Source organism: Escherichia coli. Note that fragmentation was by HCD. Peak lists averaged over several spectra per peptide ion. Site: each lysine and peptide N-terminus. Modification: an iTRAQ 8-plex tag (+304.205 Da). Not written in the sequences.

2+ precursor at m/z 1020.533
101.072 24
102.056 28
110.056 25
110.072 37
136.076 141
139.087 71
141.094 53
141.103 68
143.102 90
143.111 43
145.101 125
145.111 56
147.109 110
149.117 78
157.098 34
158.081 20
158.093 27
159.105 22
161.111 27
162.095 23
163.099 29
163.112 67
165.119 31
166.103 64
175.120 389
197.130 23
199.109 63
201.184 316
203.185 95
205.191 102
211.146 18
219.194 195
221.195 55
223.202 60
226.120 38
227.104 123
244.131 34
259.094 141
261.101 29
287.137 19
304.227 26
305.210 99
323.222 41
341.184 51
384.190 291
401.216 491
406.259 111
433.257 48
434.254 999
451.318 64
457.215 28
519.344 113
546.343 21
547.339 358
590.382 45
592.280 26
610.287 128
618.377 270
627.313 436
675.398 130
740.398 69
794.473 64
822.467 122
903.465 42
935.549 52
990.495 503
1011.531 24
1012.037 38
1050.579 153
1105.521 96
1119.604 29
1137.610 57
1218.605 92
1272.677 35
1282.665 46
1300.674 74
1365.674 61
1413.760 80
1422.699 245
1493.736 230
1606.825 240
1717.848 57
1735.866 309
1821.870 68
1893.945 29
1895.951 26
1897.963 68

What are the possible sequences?
ELAGFLDSYIPEPER, probability 0.99

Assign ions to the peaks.
175.120 = y1, 401.216 = y3, 627.313 = y5, 740.398 = y6, 903.465 = y7, 990.495 = y8, 1105.521 = y9, 1218.605 = y10, 1365.674 = y11, 1422.699 = y12, 1493.736 = y13, 1606.825 = y14, 434.254 = b1, 547.339 = b2, 618.377 = b3, 675.398 = b4, 822.467 = b5, 935.549 = b6, 1050.579 = b7, 1137.610 = b8, 1300.674 = b9, 1413.760 = b10, 158.093 = y1-NH3, 287.137 = y2-NH3, 384.190 = y3-NH3, 610.287 = y5-NH3, 1119.604 = b8-H2O, 1282.665 = b9-H2O, 406.259 = a1, 519.344 = a2, 590.382 = a3, 794.473 = a5, 1272.677 = a9, 1011.531 = prec-H2O++, 1012.037 = prec-NH3++, 199.109 = int PE-CO, 211.146 = int IP, 227.104 = int PE, 102.056 = imm E, 136.076 = imm Y, 305.210 = whole tag